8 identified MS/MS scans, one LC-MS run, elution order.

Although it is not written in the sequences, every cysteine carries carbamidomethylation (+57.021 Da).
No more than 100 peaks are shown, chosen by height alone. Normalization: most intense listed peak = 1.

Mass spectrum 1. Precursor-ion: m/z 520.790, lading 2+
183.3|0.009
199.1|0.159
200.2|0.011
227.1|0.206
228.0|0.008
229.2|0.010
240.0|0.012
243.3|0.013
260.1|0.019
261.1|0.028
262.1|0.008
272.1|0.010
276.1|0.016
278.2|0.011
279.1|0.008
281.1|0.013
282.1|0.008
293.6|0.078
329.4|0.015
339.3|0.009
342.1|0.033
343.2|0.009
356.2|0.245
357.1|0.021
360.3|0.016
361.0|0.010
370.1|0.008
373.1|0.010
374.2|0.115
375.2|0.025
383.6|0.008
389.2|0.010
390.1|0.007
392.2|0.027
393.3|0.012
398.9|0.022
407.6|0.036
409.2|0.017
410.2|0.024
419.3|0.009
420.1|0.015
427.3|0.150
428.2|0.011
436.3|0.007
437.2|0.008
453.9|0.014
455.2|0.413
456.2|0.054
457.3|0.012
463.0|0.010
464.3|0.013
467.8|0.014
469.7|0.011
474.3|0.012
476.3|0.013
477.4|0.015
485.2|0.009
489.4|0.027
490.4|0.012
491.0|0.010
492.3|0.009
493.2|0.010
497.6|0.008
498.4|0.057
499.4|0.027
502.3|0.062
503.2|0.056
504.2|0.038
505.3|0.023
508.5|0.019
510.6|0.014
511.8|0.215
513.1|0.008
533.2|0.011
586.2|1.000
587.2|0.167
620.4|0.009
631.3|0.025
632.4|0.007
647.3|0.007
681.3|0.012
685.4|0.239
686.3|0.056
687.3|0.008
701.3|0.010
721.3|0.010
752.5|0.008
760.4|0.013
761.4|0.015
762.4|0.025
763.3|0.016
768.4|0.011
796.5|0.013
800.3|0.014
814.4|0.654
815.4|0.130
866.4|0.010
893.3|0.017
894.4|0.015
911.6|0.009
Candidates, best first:
  LIEVPEANR (firm)
Backbone bonds with an ion: 4 of 8 | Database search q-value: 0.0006 | From protein: carbonic anhydrase (HNR31_002082, A0A7V9Z7C1) | Residues the ladder does not order: E6-R9
Matched peaks: {"489.4": "y4", "586.2": "y5", "293.6": "y5^2", "685.4": "y6", "814.4": "y7", "227.1": "b2", "356.2": "b3", "455.2": "b4", "342.1": "y3-H2O", "199.1": "a2", "427.3": "a4", "511.8": "p-H2O^2", "357.1": "b3 isotope", "456.2": "b4 isotope", "490.4": "y4 isotope", "587.2": "y5 isotope", "686.3": "y6 isotope", "815.4": "y7 isotope"}

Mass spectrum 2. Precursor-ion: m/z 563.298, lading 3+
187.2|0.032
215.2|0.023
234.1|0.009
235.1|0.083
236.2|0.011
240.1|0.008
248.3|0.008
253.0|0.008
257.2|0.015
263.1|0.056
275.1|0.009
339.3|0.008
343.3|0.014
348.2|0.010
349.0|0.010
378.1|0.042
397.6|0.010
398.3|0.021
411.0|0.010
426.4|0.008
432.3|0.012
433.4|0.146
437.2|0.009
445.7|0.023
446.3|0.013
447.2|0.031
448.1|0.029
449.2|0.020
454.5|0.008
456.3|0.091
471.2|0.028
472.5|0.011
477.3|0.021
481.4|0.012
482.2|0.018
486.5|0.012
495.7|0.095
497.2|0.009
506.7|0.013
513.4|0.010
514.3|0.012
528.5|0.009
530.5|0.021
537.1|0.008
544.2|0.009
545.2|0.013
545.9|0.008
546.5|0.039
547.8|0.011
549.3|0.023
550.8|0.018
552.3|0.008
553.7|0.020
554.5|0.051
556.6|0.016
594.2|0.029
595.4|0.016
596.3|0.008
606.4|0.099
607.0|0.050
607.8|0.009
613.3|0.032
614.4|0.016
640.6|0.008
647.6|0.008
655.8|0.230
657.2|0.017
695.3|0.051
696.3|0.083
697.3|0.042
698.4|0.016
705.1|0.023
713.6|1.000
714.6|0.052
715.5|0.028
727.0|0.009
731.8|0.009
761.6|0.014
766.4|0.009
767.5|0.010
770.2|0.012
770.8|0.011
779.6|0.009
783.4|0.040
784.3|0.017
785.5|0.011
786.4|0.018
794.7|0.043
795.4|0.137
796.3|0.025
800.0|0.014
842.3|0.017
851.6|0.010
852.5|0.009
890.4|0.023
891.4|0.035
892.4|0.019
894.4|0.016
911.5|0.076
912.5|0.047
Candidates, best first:
  VYDVNSDLVTRPGPR (good)
Backbone bonds with an ion: 5 of 14 | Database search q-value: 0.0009 | From protein: Iron complex transport system substrate-binding protein (HNR31_000026, A0A7V9Z3A2) | Residues the ladder does not order: S6-R15
Matched peaks: {"549.3": "y10^2", "606.4": "y11^2", "655.8": "y12^2", "713.6": "y13^2", "795.4": "y14^2", "263.1": "b2", "378.1": "b3", "477.3": "b4", "235.1": "a2"}

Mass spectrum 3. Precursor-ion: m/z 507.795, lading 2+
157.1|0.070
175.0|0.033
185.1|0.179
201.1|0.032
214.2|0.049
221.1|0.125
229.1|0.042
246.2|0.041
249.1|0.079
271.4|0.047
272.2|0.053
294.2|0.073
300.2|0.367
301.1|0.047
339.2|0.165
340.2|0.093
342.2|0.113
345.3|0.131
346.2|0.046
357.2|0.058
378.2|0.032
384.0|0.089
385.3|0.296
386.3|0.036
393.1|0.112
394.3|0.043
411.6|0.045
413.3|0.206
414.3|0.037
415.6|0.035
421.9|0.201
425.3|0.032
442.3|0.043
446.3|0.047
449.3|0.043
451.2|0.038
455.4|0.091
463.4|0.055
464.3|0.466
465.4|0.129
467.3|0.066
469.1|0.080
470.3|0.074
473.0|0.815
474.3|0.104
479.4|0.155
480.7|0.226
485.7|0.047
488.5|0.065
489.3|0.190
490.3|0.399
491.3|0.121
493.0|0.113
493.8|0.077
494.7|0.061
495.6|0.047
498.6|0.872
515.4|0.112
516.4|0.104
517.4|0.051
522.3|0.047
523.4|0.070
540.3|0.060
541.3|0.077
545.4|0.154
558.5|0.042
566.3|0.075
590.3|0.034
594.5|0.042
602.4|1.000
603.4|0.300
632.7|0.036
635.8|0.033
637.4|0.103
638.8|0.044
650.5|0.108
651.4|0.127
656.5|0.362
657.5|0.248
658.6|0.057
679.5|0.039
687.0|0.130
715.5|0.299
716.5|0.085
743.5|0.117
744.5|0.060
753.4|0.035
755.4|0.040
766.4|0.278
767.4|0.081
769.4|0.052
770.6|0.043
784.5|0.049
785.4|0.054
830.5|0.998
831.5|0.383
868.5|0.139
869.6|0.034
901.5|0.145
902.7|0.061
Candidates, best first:
  LADLGAEVVK (firm)
Backbone bonds with an ion: 9 of 9 | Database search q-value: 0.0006 | From protein: Crotonobetainyl-CoA:carnitine CoA-transferase CaiB-like acyl-CoA transferase (HNR31_003427, A0A7W0C141) | Residues the ladder does not order: none
Matched peaks: {"246.2": "y2", "345.3": "y3", "474.3": "y4", "545.4": "y5", "602.4": "y6", "715.5": "y7", "830.5": "y8", "901.5": "y9", "185.1": "b2", "300.2": "b3", "413.3": "b4", "470.3": "b5", "541.3": "b6", "769.4": "b8", "868.5": "b9", "229.1": "y2-NH3", "157.1": "a2", "272.2": "a3", "385.3": "a4", "498.6": "p-H2O^2", "414.3": "b4 isotope", "603.4": "y6 isotope", "716.5": "y7 isotope", "831.5": "y8 isotope", "869.6": "b9 isotope"}

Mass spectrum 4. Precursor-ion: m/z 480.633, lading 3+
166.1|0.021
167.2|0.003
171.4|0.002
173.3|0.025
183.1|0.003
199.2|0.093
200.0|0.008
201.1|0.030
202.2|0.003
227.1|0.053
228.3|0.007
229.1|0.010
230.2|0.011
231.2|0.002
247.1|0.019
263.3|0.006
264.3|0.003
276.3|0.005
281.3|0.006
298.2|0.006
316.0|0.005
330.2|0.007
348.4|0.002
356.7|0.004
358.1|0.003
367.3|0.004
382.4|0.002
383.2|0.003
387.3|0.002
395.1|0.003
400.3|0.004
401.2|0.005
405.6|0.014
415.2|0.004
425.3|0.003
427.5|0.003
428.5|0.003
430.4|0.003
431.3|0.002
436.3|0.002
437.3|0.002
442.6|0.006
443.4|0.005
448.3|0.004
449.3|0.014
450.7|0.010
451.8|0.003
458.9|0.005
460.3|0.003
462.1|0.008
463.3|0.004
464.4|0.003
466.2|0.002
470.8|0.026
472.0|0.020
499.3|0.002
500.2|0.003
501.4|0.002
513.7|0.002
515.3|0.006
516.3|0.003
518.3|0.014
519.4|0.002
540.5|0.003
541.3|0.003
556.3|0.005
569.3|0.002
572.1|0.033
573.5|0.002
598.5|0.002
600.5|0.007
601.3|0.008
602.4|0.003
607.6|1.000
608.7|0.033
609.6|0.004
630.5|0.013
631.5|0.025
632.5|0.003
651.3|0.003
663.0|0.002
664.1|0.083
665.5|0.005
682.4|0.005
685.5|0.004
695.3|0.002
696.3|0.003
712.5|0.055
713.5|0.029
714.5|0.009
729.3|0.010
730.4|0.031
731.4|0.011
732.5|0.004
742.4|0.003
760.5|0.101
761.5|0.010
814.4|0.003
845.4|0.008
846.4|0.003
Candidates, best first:
  IIALEAAKPITTAK (good)
Backbone bonds with an ion: 3 of 13 | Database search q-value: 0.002 | From protein: Acyl-CoA reductase-like NAD-dependent aldehyde dehydrogenase (HNR31_002933, A0A7V9Z8R0) | Residues the ladder does not order: L4-K14
Matched peaks: {"572.1": "y11^2", "607.6": "y12^2", "664.1": "y13^2", "227.1": "b2", "201.1": "y2-NH3", "199.2": "a2"}

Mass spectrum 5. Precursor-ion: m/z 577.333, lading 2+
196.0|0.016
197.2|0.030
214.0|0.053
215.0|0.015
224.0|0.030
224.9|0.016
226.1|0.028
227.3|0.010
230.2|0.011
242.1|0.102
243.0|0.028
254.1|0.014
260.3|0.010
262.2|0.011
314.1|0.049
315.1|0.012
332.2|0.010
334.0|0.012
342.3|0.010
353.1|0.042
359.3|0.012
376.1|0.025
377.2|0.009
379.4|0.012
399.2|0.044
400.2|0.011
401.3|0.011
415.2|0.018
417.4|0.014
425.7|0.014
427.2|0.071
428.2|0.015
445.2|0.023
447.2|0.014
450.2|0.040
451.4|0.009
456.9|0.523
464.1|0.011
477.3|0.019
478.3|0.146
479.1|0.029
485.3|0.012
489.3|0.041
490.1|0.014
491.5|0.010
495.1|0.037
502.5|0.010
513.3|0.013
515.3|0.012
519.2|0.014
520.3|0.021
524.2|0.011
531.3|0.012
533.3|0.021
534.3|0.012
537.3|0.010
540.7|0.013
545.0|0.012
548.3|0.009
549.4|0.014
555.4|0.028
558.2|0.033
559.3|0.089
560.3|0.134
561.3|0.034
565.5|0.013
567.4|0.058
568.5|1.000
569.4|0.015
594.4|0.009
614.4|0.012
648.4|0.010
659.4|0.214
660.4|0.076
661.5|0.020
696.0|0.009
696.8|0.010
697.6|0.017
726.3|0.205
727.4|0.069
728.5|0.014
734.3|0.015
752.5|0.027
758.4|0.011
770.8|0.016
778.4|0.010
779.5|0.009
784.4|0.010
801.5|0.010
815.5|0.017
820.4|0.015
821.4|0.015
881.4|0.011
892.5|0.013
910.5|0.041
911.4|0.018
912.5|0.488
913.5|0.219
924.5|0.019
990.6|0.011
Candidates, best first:
  QLPGVVALNDK (firm)
Backbone bonds with an ion: 5 of 10 | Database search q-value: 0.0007 | From protein: Phosphoglycerate kinase (pgk, A0A7W0C0J8) | Residues the ladder does not order: Q1-L2, P3-V5, N9-K11
Matched peaks: {"376.1": "y3", "489.3": "y4", "560.3": "y5", "659.4": "y6", "912.5": "y9", "456.9": "y9^2", "242.1": "b2", "399.2": "y8-H2O^2", "224.0": "b2-H2O", "478.3": "b5-NH3", "568.5": "p-H2O^2", "377.2": "y3 isotope", "479.1": "b5-NH3 isotope", "490.1": "y4 isotope", "561.3": "y5 isotope", "660.4": "y6 isotope", "913.5": "y9 isotope"}

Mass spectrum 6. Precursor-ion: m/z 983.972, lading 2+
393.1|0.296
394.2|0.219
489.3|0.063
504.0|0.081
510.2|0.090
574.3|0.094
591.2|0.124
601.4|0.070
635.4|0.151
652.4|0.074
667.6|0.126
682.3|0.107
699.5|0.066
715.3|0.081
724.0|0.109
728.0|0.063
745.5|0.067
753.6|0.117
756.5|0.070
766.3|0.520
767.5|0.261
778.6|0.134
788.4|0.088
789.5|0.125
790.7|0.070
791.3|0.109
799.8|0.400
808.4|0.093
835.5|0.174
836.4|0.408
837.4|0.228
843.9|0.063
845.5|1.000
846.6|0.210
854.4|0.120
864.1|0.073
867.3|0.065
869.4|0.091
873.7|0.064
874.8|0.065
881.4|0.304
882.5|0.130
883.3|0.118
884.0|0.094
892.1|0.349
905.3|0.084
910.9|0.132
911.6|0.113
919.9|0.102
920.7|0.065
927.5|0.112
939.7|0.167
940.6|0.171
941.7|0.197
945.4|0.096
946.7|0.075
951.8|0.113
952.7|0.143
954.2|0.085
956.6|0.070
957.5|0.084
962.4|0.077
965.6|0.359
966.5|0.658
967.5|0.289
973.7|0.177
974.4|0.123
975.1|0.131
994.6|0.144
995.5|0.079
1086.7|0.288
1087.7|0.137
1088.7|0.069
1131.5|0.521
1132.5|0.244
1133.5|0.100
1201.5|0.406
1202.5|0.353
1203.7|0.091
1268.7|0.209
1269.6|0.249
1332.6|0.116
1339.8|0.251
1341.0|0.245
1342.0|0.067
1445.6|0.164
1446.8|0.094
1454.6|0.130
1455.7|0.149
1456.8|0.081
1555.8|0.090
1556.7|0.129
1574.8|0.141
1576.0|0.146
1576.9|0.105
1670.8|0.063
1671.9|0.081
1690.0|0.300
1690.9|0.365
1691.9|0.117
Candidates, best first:
  IAINTDAHHLDMLEDMK (firm)
Backbone bonds with an ion: 15 of 16 | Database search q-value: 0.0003 | From protein: DNA polymerase beta (HNR31_000492, A0A7V9Z498) | Residues the ladder does not order: M16-K17
Matched peaks: {"393.1": "y3", "635.4": "y5", "766.3": "y6", "881.4": "y7", "994.6": "y8", "1131.5": "y9", "1268.7": "y10", "1339.8": "y11", "1454.6": "y12", "728.0": "y12^2", "1555.8": "y13", "778.6": "y13^2", "835.5": "y14^2", "892.1": "y15^2", "927.5": "y16^2", "699.5": "b7", "836.4": "b8", "973.7": "b9", "1086.7": "b10", "1201.5": "b11", "601.4": "b11^2", "1332.6": "b12", "1445.6": "b13", "1574.8": "b14", "1690.0": "b15", "845.5": "b15^2", "682.3": "b7-NH3", "956.6": "b9-NH3", "1556.7": "b14-H2O", "1671.9": "b15-H2O", "975.1": "p-H2O^2", "767.5": "y6 isotope", "837.4": "b8 isotope", "882.5": "y7 isotope", "995.5": "y8 isotope", "1087.7": "b10 isotope", "1132.5": "y9 isotope", "1202.5": "b11 isotope", "1576.0": "b14 isotope", "1690.9": "b15 isotope"}

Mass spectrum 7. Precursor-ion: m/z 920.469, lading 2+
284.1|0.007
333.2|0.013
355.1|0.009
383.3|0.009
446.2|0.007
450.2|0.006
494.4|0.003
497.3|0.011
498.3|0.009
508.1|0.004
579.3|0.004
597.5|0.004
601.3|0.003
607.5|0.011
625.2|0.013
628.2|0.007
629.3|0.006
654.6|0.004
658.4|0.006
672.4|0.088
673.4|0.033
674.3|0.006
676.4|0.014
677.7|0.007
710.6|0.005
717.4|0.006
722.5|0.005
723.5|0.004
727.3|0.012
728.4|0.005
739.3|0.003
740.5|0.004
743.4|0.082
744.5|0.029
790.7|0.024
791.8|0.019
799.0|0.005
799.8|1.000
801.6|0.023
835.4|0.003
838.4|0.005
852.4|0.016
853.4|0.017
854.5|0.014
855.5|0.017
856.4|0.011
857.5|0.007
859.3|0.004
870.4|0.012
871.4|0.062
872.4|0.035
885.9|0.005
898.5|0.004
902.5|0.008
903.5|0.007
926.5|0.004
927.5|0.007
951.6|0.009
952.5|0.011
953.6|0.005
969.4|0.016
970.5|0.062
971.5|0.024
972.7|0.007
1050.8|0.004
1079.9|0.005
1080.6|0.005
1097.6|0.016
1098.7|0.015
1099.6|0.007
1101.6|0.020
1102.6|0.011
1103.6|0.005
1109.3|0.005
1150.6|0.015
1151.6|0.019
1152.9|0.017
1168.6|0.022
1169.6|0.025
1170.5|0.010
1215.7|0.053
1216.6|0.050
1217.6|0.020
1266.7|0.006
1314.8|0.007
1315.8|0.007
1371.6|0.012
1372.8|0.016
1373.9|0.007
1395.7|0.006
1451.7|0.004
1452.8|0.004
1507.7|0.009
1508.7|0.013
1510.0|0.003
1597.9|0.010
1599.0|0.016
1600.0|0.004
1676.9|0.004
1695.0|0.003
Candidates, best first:
  EIPEGVNMVQAPEIWK (firm)
Backbone bonds with an ion: 6 of 15 | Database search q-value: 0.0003 | From protein: Major intracellular serine protease (HNR31_003402, A0A7V9Z9R1) | Residues the ladder does not order: E1-I2, P3-V6, N7-M8, P12-K16
Matched peaks: {"672.4": "y5", "743.4": "y6", "871.4": "y7", "970.5": "y8", "1215.7": "y10", "799.8": "y14^2", "1168.6": "b11", "673.4": "y5 isotope", "744.5": "y6 isotope", "872.4": "y7 isotope", "971.5": "y8 isotope", "1216.6": "y10 isotope"}

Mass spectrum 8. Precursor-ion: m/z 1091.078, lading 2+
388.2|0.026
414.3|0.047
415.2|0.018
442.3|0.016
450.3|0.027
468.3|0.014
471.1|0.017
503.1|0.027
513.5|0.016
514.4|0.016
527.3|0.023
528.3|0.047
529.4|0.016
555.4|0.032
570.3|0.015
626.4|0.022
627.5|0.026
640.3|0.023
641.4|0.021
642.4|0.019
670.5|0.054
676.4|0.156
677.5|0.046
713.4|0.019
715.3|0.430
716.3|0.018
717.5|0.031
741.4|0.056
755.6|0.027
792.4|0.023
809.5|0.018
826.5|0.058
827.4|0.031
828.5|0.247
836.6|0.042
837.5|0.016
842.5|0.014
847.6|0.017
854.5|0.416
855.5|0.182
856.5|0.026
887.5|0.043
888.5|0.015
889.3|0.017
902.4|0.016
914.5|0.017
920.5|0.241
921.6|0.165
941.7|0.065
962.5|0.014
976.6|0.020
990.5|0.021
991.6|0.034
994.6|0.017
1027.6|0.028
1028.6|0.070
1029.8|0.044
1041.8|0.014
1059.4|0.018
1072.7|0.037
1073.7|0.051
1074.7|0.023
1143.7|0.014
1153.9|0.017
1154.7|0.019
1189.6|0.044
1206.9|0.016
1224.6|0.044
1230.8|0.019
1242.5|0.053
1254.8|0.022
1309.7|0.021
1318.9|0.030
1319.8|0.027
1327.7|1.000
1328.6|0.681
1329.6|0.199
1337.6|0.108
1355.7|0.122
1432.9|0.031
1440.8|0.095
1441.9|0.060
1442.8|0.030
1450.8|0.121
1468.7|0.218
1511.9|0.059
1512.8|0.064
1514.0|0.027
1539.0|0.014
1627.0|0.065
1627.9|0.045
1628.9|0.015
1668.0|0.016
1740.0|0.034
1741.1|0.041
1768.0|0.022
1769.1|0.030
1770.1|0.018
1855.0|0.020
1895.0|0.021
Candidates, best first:
  KVVDIDAIPSDWEALDIGPK (firm)
Backbone bonds with an ion: 9 of 19 | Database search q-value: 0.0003 | From protein: Phosphoglycerate kinase (pgk, A0A7W0C0J8) | Residues the ladder does not order: K1-V3, D4-I5, P9-D11, A14-D16, I17-K20
Matched peaks: {"842.5": "y8", "1028.6": "y9", "1327.7": "y12", "1440.8": "y13", "1855.0": "y17", "555.4": "b5", "670.5": "b6", "741.4": "b7", "854.5": "b8", "1468.7": "b13", "1768.0": "b16", "1309.7": "y12-H2O", "836.6": "b8-H2O", "1450.8": "b13-H2O", "826.5": "a8", "855.5": "b8 isotope", "1328.6": "y12 isotope", "1441.9": "y13 isotope"}

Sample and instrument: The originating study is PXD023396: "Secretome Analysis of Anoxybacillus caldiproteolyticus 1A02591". The sample was sourced from Thermaerobacillus caldiproteolyticus. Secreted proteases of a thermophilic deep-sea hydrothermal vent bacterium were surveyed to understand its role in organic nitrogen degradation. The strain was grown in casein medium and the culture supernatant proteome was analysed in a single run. Culture supernatant after 12 h at 55°C in casein medium; proteins precipitated with TCA/acetone, denatured in guanidine-HCl, reduced, alkylated, trypsin digested, ZipTip C18 desalted; LC-MS/MS on LTQ Orbitrap Elite. Sample conditions: strain: 1A02591; material: culture supernatant (secretome); medium: casein medium (0.3% casein, 0.2% yeast extract, artificial seawater, pH 7.5); time: 12 h growth at 55°C; extract: TCA/acetone precipitated proteins, trypsin digest; genome: JAEILW000000000. Cleavage enzyme: trypsin. Fragment spectra were generated by CID and measured on LTQ Orbitrap Elite. Fragment tolerance: 0.5 m/z.